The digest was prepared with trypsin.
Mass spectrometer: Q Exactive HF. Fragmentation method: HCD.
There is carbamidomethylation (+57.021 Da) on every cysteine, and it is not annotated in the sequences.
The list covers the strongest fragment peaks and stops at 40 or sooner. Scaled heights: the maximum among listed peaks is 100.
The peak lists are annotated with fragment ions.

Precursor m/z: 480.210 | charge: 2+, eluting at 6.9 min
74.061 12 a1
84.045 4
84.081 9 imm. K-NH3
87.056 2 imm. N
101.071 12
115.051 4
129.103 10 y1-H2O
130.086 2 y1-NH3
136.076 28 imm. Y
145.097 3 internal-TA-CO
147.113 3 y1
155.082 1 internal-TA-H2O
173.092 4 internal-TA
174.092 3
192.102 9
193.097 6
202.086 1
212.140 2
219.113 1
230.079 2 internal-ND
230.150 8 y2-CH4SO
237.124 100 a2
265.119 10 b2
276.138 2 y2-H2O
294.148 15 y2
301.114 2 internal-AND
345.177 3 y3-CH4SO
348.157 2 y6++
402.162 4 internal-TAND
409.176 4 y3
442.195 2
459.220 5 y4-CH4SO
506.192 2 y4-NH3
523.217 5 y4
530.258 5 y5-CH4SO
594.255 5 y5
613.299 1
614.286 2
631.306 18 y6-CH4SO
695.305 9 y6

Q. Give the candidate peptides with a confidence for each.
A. TYTANDM(+15.99)K, probability 99%

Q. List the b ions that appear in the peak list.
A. b2.

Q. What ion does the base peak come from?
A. At m/z 237.124 the ion is a2, which denotes the first 2 residues (TY), charge 1+, minus CO.

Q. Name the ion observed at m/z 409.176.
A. Peak at m/z 409.176, assigned y3: the last 3 residues (DMK), charge 1+.